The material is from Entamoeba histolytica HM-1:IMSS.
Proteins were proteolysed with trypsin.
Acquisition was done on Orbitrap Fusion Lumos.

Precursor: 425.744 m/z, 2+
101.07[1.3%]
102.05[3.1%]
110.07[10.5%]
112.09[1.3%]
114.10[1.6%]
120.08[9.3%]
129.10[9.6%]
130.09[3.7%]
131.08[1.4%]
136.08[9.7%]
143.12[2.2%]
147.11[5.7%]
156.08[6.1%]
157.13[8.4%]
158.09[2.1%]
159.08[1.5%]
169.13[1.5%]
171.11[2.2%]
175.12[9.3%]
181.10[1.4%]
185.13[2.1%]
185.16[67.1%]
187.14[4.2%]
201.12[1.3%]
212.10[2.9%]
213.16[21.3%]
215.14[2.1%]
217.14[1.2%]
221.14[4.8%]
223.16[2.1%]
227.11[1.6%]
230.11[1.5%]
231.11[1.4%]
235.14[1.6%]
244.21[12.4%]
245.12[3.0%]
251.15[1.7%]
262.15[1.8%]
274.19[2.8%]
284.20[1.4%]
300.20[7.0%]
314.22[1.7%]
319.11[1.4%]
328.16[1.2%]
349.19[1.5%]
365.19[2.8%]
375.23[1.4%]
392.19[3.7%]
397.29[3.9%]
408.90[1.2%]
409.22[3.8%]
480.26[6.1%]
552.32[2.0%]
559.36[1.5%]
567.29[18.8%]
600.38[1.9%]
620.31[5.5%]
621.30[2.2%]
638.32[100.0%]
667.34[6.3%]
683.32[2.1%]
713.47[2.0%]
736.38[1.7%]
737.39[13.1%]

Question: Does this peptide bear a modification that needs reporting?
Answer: Negative.

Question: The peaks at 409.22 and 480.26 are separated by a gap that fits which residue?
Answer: The observed gap, 71.04, agrees with the residue mass of alanine (A), 71.04.

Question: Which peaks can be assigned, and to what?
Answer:
638.32	y6
185.16	a2
213.16	b2
567.29	y5
737.39	y7
175.12	y1
120.08	imm(F)
480.26	y4
620.31	y6-H2O
409.22	y3
392.19	y3-NH3
245.12	y2-NH3
212.10	int. ASA-H2O
171.11	int. VA
143.12	int. VA-CO
621.30	y6-NH3
158.09	y1-NH3
262.15	y2
230.11	int. ASA
159.08	int. AS
131.08	int. AS-CO
284.20	b3
112.09	imm(R-NH3)

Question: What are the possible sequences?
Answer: LVASAFSR [0.99]